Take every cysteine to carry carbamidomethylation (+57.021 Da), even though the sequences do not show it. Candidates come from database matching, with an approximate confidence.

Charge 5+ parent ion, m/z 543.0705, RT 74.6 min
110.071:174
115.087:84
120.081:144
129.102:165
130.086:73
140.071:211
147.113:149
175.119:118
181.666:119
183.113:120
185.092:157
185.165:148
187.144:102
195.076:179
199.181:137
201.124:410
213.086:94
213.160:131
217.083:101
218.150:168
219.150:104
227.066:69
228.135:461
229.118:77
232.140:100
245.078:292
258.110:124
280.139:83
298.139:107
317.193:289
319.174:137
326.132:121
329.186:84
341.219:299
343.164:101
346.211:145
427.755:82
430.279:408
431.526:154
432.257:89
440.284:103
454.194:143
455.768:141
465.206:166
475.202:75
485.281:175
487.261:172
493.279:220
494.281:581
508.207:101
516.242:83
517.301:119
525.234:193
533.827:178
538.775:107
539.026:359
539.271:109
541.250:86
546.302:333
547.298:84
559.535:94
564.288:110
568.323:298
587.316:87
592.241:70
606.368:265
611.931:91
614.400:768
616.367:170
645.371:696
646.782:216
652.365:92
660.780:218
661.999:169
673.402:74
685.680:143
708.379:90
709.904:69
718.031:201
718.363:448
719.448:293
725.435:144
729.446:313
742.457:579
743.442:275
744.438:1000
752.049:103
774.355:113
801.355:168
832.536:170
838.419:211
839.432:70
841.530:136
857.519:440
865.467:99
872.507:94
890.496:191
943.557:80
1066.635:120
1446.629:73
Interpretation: ETDLTPAHCHMHTNPHLLIFGAAK
Certainty: 0.98
Mods: only the fixed ones
Monoisotopic mass: 2710.3108 Da
Precursor error: +2.0 ppm
Share of listed intensity explained: 21%
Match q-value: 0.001
From protein: ESX-1 secretion system protein EccCb1 (eccCb1, P9WNB1)
Species: Mycobacterium tuberculosis
Neutral mass: 2710.316 Da
Order not fixed by the main ion series: E1-T5, H8-M11, H12-N14, P15-H16, G21-A22
What each peak is: 110.071: H immonium, 120.081: F immonium, 129.102: y1-H2O, 130.086: y1-NH3, 147.113: y1, 201.124: y2-NH3, 213.086: b2-H2O, 218.150: y2, 329.186: y4-NH3, 346.211: y4, 493.279: y5, 533.827: y10^2, 606.368: y6, 661.999: y17^3, 685.680: y18^3, 709.904: y13^2, 718.031: y19^3, 718.363: y19^3 isotope, 719.448: y7, 832.536: y8, 1066.635: y10
Likely interfering peptide: GAVIVVNLSGR, charge 2, m/z 542.83; its peaks: 175.119: y1, 228.135: b3, 232.140: y2, 319.174: y3, 341.219: b4, 432.257: y4, 546.302: y5, 645.371: y6, 744.438: y7, 857.519: y8

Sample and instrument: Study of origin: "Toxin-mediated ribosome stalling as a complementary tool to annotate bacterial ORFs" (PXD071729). The biological material was derived from Mycobacterium tuberculosis H37Rv. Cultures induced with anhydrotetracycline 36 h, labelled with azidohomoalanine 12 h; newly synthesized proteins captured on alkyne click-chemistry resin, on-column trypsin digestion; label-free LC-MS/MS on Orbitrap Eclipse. Peptides were produced with trypsin as the protease. Spectra were acquired on Orbitrap Eclipse.